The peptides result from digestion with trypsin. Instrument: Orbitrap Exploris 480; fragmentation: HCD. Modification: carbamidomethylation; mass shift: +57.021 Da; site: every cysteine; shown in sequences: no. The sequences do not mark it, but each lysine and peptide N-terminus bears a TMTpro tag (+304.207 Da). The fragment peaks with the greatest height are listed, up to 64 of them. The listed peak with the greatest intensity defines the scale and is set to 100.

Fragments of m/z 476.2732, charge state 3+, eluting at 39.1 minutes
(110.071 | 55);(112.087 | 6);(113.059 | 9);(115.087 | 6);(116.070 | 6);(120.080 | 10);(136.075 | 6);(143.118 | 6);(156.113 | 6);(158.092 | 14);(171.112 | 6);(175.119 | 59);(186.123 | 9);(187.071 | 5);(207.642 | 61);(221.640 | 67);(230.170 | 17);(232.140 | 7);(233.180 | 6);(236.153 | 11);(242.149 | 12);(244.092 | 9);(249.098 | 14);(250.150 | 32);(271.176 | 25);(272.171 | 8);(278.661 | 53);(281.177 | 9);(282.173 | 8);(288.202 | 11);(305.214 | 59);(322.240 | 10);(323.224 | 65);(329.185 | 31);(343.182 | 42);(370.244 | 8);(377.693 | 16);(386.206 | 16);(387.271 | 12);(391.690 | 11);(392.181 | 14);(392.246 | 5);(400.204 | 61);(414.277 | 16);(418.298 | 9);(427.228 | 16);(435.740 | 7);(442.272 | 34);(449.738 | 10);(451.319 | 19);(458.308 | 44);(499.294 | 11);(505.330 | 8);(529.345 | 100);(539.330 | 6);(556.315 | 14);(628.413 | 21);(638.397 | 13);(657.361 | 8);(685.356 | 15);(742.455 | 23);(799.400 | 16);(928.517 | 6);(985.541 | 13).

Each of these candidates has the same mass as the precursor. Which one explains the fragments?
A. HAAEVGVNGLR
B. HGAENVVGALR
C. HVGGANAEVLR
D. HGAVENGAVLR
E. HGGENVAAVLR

Answer: E, HGGENVAAVLR. Per candidate, the matched b and y ions number 5 for A, 8 for B, 7 for C, 10 for D and 20 for E.

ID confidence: 0.99
Fragment annotation: {"y5": 529.345, "b1(2+)": 221.640, "b5(2+)": 400.204, "cleaved tag": 305.214, "y1": 175.119, "imm. H": 110.071, "b3(2+)": 278.661, "y4": 458.308, "b4(2+)": 343.182, "b1": 442.272, "b2(2+)": 250.150, "y10(3+)": 329.185, "y2-17": 271.176, "y7": 742.455, "y6": 628.413, "b5": 799.400, "a1": 414.277, "b4": 685.356, "y1-17": 158.092, "b3": 556.315, "y10": 985.541, "internal VAA": 242.149, "y3": 387.271, "y2": 288.202, "b2": 499.294, "b5-17(2+)": 391.690, "b6(2+)": 449.738, "internal EN": 244.092, "y3-17": 370.244, "a4": 657.361, "internal VA-28": 143.118, "internal VA": 171.112, "y9": 928.517, "imm. R-17": 112.087, "internal GE": 187.071}